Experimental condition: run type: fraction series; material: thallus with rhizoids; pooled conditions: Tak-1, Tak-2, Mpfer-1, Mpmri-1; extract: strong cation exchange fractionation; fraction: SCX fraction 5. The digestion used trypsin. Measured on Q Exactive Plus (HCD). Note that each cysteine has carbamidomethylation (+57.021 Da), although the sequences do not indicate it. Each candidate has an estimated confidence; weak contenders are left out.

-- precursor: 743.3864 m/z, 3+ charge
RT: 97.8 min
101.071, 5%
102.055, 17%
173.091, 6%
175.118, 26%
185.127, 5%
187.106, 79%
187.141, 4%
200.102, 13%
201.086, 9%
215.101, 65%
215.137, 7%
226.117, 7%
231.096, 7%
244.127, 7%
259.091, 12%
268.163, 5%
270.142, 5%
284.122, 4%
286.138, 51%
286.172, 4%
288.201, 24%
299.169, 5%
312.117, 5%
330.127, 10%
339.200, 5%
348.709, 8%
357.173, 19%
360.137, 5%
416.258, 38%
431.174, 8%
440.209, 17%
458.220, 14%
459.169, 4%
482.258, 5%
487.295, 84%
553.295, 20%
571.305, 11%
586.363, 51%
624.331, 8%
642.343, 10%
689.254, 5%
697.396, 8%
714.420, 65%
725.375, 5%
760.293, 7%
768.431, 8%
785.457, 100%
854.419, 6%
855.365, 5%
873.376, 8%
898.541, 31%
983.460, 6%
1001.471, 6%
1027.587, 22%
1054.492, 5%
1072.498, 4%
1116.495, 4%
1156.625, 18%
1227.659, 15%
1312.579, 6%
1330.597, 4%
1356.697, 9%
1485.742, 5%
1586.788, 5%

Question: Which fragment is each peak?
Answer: [(175.118, "y1 +R"), (288.201, "y2 +L"), (416.258, "y3 +Q"), (487.295, "y4 +A"), (586.363, "y5 +V"), (714.420, "y6 +Q"), (785.457, "y7 +A"), (898.541, "y8 +I"), (1027.587, "y9 +E"), (1156.625, "y10 +E"), (1227.659, "y11 +A"), (1356.697, "y12 +E"), (1485.742, "y13 +E"), (1586.788, "y14 +T"), (215.101, "b2 +DV"), (286.138, "b3 +A"), (357.173, "b4 +A"), (458.220, "b5 +T"), (571.305, "b6 +L"), (642.343, "b7 +A"), (1001.471, "b10 +TEE"), (1330.597, "b13 +AEE"), (697.396, "y6-NH3"), (768.431, "y7-NH3"), (440.209, "b5-H2O"), (553.295, "b6-H2O"), (624.331, "b7-H2O"), (725.375, "b8-H2O"), (854.419, "b9-H2O"), (983.460, "b10-H2O"), (1054.492, "b11-H2O"), (1312.579, "b13-H2O"), (187.106, "a2"), (173.091, "internal-AT"), (185.127, "internal-LA"), (187.141, "internal-TL-CO"), (200.102, "internal-AQ"), (201.086, "internal-EA"), (215.137, "internal-TL"), (226.117, "internal-AAT-H2O"), (231.096, "internal-TE"), (244.127, "internal-AAT"), (259.091, "internal-EE"), (268.163, "internal-ATL-H2O"), (286.172, "internal-ATL"), (299.169, "internal-AQV"), (312.117, "internal-EEA-H2O"), (330.127, "internal-EEA"), (360.137, "internal-TEE"), (431.174, "internal-ATEE"), (459.169, "internal-EEAE"), (101.071, "immonium Q"), (102.055, "immonium E")]

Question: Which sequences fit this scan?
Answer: DVAATLATEEAEEIAQVAQLR [very high]

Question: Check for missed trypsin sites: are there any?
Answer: No missed sites.